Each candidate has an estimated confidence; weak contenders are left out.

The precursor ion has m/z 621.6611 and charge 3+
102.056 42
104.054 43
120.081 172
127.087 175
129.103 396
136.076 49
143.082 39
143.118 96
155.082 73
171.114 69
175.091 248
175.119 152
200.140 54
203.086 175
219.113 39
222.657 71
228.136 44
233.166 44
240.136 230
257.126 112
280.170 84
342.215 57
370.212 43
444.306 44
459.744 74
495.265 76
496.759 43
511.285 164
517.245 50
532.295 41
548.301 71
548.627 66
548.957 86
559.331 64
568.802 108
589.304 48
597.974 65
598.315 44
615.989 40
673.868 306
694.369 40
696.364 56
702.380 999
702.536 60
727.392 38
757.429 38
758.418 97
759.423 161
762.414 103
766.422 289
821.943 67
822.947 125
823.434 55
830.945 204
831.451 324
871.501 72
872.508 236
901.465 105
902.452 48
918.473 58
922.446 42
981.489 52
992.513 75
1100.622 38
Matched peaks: 102.06 [E immonium] | 104.05 [M immonium] | 120.08 [F immonium] | 127.09 [GP-CO internal] | 155.08 [GP internal] | 175.09 [a2] | 175.12 [y1] | 203.09 [b2] | 219.11 [FA internal] | 222.66 [y3^2+] | 280.17 [y4^2+] | 444.31 [y3] | 459.74 [y7^2+] | 495.27 [y8^2+] | 511.29 [y13^3+] | 517.25 [b5] | 559.33 [y4] | 568.80 [y9^2+] | 615.99 [p-NH3^3+] | 673.87 [y11^2+] | 702.38 [y12^2+] | 727.39 [b7] | 757.43 [y13-H2O^2+] | 766.42 [y13^2+] | 821.94 [y14-H2O^2+] | 830.95 [y14^2+] | 831.45 [y14^2+ M+1] | 901.47 [y7-NH3] | 918.47 [y7]
Putative peptide: AMEKGPLFAPFDDRIR, 99%
Matched intensity: 59%
Cleavages seen: 10 of 15
Source protein: Glycosyltransferase RgtA/B/C/D-like domain-containing protein (C3Y92_01730, A0A4P6HLT5)
Protein positions: 510-525
Order not shown by the fragments: A1-M2, P6-L7, P10-D12, R14-I15
Probably mixed in: AANIININLER/2 at m/z 620.86, with 143.08 [b2] | 257.13 [b3] | 370.21 [b4] | 758.42 [y6] | 871.50 [y7]

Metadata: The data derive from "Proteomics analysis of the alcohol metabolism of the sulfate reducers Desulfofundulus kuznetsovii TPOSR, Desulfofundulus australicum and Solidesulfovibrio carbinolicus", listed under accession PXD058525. Sample conditions: material: cells; genotype: wild type; treatment: electron donor: ethanol; dose: 20 mM; medium: sulfate basal medium with cobalt and vitamin B12; time: mid-exponential phase. Enzyme used for proteolysis: trypsin. MS2 spectra: HCD, acquired on Orbitrap Exploris 480.